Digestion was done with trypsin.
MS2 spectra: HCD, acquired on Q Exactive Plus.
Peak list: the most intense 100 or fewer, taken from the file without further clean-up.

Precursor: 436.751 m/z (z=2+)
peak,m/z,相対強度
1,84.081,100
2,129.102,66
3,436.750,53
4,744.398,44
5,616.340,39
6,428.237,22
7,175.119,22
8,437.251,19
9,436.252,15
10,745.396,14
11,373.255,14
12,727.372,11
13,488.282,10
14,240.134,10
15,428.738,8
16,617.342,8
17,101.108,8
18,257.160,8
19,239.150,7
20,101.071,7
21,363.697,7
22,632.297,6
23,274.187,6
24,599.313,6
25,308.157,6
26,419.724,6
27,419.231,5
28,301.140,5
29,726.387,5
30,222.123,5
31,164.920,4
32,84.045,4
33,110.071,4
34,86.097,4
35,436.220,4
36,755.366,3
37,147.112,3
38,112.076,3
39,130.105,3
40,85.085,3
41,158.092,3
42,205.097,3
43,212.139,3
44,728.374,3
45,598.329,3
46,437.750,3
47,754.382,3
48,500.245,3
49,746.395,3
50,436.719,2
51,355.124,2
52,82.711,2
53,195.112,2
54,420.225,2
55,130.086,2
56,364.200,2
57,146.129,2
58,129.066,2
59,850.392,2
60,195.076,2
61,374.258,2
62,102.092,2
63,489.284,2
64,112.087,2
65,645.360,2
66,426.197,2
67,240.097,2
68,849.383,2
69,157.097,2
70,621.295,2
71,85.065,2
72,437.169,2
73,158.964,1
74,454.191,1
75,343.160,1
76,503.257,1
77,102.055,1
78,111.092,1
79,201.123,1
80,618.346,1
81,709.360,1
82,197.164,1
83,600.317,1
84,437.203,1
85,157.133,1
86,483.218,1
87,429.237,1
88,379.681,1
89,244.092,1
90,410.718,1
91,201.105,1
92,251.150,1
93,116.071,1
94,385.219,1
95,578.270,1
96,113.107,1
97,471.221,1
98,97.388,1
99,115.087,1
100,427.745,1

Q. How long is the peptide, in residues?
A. It contains 7 residues.

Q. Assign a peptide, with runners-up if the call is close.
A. KQQDVVR
How sure: 99%

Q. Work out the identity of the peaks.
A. y1 = 175.119; y2 = 274.187; y3 = 373.255; y4 = 488.282; y5 = 616.340; y6 = 744.398; b2 = 257.160; b3 = 385.219; b4 = 500.245; b5 = 599.313; y1-NH3 = 158.092; y5-H2O = 598.329; y6-H2O = 726.387; y6-NH3 = 727.372; y6-H2O++ = 363.697; b2-H2O = 239.150; b2-NH3 = 240.134; b4-NH3 = 483.218; a1 = 101.108; precursor-H2O++ = 427.745; precursor-NH3++ = 428.237; precursor++ = 436.750; internal-QD = 244.092; internal-QDV = 343.160; internal-QQDV = 471.221; immonium Q-NH3 = 84.045; immonium K-NH3 = 84.081; immonium Q = 101.071; immonium R-NH3 = 112.087; immonium K-NH3 13C = 85.085; y6-H2O++ 13C = 364.200; y3 13C = 374.258; precursor-NH3++ 13C = 428.738; precursor-NH3++ 13C2 = 429.237; precursor++ 13C = 437.251; precursor++ 13C2 = 437.750; y4 13C = 489.284; b5 13C = 600.317; y5 13C = 617.342; y5 13C2 = 618.346; y6-NH3 13C = 728.374; y6 13C = 745.396; y6 13C2 = 746.395

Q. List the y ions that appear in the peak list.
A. y1, y2, y3, y4, y5 and y6.